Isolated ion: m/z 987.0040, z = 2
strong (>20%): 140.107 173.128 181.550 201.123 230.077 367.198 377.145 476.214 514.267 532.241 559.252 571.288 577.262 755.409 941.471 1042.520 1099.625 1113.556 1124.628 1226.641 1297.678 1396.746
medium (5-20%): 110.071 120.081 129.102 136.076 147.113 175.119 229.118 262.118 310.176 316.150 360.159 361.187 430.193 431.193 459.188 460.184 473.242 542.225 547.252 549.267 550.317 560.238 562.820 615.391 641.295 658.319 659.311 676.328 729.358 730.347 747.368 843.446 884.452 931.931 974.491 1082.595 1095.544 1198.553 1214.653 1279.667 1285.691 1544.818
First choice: TVDNFVALATGEK(+56.03)GFGYK
Reliability: 90%
PTMs: propionylation on K13
Elemental formula: C91H137N21O28
Matched intensity: 70%
Bonds covered: 16 of 17
Protein match: Peptidyl-prolyl cis-trans isomerase B (PPIB, P23284)
Location: 72-89
Taxon: Homo sapiens
Precursor neutral mass: 1971.993 Da
Order not shown by the fragments: T1-V2
Fragment ions: y1 = 147.11, y2 = 310.18, y3 = 367.20, y4 = 514.27, y5 = 571.29, y6 = 755.41, y7 = 884.45, y8 = 941.47, y9 = 1042.52, y10 = 1113.56, y11 = 1226.64, y12 = 1297.68, y13 = 1396.75, b2 = 201.12, b3 = 316.15, b4 = 430.19, b5 = 577.26, b6 = 676.33, b7 = 747.37, y1-H2O = 129.10, y10-H2O = 1095.54, y12-H2O = 1279.67, b5-H2O = 559.25, b5-NH3 = 560.24, b6-H2O = 658.32, b7-H2O = 729.36, b7-NH3 = 730.35, a2 = 173.13, a5 = 549.27, DN internal = 230.08, NF internal = 262.12, NFV internal = 361.19, DNF internal = 377.15, VDNF internal = 476.21, Imm-F = 120.08, Imm-Y = 136.08

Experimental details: Organisms in this study: Escherichia coli and Homo sapiens. Recorded for this sample: strain: A549; material: cells; treatment: no fixation; dose: 1 mM labeling reagent; time: 30 min labeling; medium: Ham's F-12K with 10% FBS. Proteins were proteolysed with trypsin. Run on Orbitrap Eclipse, fragmented with HCD.